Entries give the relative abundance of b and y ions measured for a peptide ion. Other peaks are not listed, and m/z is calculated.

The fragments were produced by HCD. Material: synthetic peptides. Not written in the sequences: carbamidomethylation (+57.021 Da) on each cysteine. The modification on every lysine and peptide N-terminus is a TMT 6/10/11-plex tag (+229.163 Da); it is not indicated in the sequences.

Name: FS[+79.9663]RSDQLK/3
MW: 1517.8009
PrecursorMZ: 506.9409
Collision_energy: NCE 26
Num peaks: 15
245.184 3 y2++
309.213 2 y3++
350.673 10 b3++
376.276 45 y1
377.239 3 b1
451.702 100 b5++
488.293 43 y6++
489.360 28 y2
515.731 24 b6++
544.237 4 b2
571.792 3 y7++
572.273 12 b7++
617.418 80 y3
732.445 3 y4
819.477 4 y5

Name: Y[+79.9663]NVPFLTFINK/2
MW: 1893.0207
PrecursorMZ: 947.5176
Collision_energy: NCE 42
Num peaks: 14
376.276 26 y1
473.200 37 b1
490.319 30 y2
587.243 100 b2
603.403 15 y3
686.311 40 b3
750.471 10 y4
783.364 2 b4
851.519 9 y5
930.432 8 b5
964.603 4 y6
1043.516 2 b6
1111.671 1 y7
1208.724 8 y8

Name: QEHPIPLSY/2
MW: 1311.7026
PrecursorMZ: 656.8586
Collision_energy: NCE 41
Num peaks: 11
182.081 8 y1
269.113 11 y2
358.229 23 b1
361.195 6 b4++
382.197 2 y3
417.737 2 b5++
479.250 3 y4
487.271 76 b2
624.330 100 b3
721.383 14 b4
834.467 5 b5

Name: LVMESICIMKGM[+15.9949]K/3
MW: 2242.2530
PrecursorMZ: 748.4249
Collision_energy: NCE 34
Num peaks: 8
343.254 100 b1
376.276 50 y1
442.323 75 b2
573.363 25 b3
702.406 25 b4
771.435 25 y9++
832.471 50 b10++
902.522 25 b6

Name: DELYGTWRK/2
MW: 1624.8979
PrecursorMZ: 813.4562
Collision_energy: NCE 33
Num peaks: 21
345.197 34 b1
376.276 41 y1
438.766 2 y5++
474.240 33 b2
520.298 3 y6++
532.377 3 y2
576.840 21 y7++
587.324 21 b3
625.822 12 b8++
641.361 100 y8++
718.456 5 y3
750.387 14 b4
807.409 5 b5
819.504 4 y4
876.525 17 y5
908.456 6 b6
1039.589 14 y6
1094.536 3 b7
1152.673 13 y7
1250.637 8 b8
1281.715 16 y8

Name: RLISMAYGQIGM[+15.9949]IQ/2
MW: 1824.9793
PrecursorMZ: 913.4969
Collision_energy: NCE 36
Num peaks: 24
147.076 39 y1
260.160 35 y2
386.271 9 b1
407.196 3 y3
464.217 2 y4
499.355 4 b2
532.810 7 b7++
561.321 11 b8++
577.301 1 y5
612.439 5 b3
625.350 99 b9++
681.892 27 b10++
699.471 5 b4
710.403 100 b11++
783.920 20 b12++
830.512 5 b5
840.462 3 b13++
901.549 14 b6
1064.612 10 b7
1121.634 13 b8
1249.693 32 b9
1362.776 7 b10
1419.798 9 b11
1566.833 2 b12

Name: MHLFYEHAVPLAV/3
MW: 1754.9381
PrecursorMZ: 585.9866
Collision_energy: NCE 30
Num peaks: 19
118.086 21 y1
189.123 18 y2
306.180 1 b3++
361.211 1 b1
379.715 1 b4++
399.260 8 y4
498.270 4 b2
525.768 5 b6++
594.297 46 b7++
611.354 2 b3
629.816 93 b8++
679.350 100 b9++
727.876 7 b10++
758.422 2 b4
784.418 16 b11++
819.937 5 b12++
921.485 2 b5
1050.528 8 b6
1357.693 2 b9

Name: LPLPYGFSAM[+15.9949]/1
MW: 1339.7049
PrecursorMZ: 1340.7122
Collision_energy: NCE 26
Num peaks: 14
343.254 30 b1
440.307 6 b2
528.212 3 y5
553.391 86 b3
650.444 3 b4
691.276 1 y6
788.328 75 y7
813.507 31 b5
870.529 15 b6
901.412 3 y8
998.465 100 y9
1017.597 34 b7
1104.629 21 b8
1175.666 33 b9

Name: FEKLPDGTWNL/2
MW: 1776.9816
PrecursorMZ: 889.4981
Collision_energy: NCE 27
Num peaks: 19
246.145 3 y2
377.239 3 b1
432.224 2 y3
506.281 5 b2
537.342 1 b5++
590.293 3 y5
594.855 100 b6++
623.366 3 b7++
673.890 16 b8++
766.929 31 b9++
802.373 14 y7
823.951 47 b10++
863.539 5 b3
915.457 2 y8
976.623 12 b4
1188.703 4 b6
1272.715 2 y9
1346.772 2 b8
1401.758 1 y10

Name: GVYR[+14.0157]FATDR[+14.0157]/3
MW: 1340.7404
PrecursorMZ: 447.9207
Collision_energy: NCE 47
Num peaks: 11
189.135 100 y1
287.192 46 b1
304.162 8 y2
360.224 5 b4++
386.260 44 b2
405.209 10 y3
433.758 1 b5++
476.246 21 y4
478.751 2 y7++
549.323 10 b3
623.315 17 y5

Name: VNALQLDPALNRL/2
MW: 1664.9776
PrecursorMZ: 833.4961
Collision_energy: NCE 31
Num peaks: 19
288.203 1 y2
329.239 10 b1
402.246 1 y3
443.282 5 b2
514.319 8 b3
515.330 2 y4
627.403 8 b4
683.420 100 y6
755.461 9 b5
767.949 5 b12++
798.447 2 y7
868.545 4 b6
911.531 2 y8
983.572 60 b7
1039.589 3 y9
1151.662 1 b9
1152.674 2 y10
1223.711 2 y11
1337.754 5 y12